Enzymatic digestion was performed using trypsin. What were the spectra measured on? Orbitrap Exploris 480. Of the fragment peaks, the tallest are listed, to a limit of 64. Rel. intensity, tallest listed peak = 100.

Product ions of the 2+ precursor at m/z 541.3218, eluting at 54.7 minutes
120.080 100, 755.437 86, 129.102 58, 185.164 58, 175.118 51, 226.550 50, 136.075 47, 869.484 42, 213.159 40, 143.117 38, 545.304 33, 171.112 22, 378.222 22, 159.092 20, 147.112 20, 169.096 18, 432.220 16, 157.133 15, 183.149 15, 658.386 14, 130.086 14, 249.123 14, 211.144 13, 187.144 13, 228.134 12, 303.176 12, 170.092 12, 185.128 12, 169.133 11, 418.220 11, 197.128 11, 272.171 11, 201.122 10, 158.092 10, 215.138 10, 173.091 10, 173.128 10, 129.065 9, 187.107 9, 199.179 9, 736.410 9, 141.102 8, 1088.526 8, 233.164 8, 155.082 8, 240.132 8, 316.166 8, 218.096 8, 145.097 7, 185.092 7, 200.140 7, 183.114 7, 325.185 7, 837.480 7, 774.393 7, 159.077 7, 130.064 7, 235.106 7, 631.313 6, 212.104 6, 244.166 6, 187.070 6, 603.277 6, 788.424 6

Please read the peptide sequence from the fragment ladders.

Precursor at m/z 541.3218 and 2+, hence neutral mass 1080.629 Da.

Reading the y ions from the C-terminus, with water plus a proton (19.018) as the start:
y1 175.118: +156.100 = R
y ion 303.176: +128.058 = maybe Q, or A + G; order not shown
y ion 432.220: +129.044 = E
y ion 545.304: +113.084 = L/I
y ion 658.386: +113.082 = L/I
y ion 755.437: +97.051 = P
y ion 869.484: +114.047 = N
The whole peptide (MH+) lies 212.15 above the last y ion, matching maybe L/I + V; order not shown

Putting the steps together: (212.15 Da)NPLLE(128.058 Da)R. This is not a full sequence. L is written for L/I.

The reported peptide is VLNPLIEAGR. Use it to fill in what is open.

- VL: calculated 212.152, observed 212.15
- AG: calculated 128.059, observed 128.058
The peptide's calculated mass is 1080.629 Da.

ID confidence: confident, 99%
Fragment annotation: 158.092: y1-17 | 175.118: y1 | 185.164: a2 | 213.159: b2 | 303.176: y3 | 325.185: int(LNP) | 378.222: y7(2+) | 432.220: y4 | 545.304: y5 | 658.386: y6 | 755.437: y7 | 869.484: y8